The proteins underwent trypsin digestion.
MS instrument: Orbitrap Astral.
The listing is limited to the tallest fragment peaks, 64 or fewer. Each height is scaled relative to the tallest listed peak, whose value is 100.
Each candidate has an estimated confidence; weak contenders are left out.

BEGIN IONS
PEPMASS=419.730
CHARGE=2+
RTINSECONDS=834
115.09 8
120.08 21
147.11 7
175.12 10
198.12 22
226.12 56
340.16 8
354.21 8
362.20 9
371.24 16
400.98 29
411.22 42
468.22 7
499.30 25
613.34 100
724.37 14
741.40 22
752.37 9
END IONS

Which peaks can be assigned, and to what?
175.12 y1
198.12 a2
226.12 b2
340.16 b3
354.21 y3-17
371.24 y3
411.22 precursor-17^2+
468.22 b5
499.30 y5
613.34 y6
724.37 y7-17
741.40 y7

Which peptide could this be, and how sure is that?
PQNGAPVR
Reliability: 0.99
Could also be: n/a